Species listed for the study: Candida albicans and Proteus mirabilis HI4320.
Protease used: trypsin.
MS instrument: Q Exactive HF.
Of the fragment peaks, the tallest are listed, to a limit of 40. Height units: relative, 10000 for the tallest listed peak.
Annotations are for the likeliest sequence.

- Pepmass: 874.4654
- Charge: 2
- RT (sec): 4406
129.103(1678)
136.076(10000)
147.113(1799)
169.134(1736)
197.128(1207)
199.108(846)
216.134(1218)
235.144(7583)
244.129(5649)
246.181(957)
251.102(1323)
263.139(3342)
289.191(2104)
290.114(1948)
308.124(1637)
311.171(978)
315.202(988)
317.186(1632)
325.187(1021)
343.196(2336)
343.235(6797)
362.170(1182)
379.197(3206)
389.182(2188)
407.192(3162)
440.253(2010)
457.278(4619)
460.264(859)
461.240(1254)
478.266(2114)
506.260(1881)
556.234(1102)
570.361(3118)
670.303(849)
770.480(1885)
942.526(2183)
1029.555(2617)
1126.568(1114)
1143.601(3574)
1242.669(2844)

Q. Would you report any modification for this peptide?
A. Modifications to report: none.

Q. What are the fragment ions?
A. 147.113 y1, 246.181 y2, 343.235 y3, 457.278 y4, 570.361 y5, 770.480 y7, 942.526 y9, 1029.555 y10, 1143.601 y11, 1242.669 y12, 263.139 b2, 407.192 b4, 506.260 b5, 129.103 y1-H2O, 440.253 y4-NH3, 1126.568 y11-NH3, 389.182 b4-H2O, 235.144 a2, 379.197 a4, 478.266 a5, 169.134 internal PV-CO, 197.128 internal PV, 244.129 internal SGV, 251.102 internal YS, 290.114 internal YSG-H2O, 308.124 internal YSG, 311.171 internal NPV, 325.187 internal LNP, 343.196 internal SGVV, 136.076 immonium Y

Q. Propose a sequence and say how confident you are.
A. VYSGVVNSGDTVLNPVK (0.99)

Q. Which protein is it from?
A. Elongation factor G (fusA, B4EYV7, Proteus mirabilis), residues 338 to 354.

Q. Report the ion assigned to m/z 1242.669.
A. The ion y12 accounts for m/z 1242.669: the last 12 residues (VNSGDTVLNPVK), charge 1+.

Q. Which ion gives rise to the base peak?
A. m/z 136.076 = immonium Y; the immonium ion of tyrosine.

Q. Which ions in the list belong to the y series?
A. y1, y2, y3, y4, y5, y7, y9, y10, y11 and y12.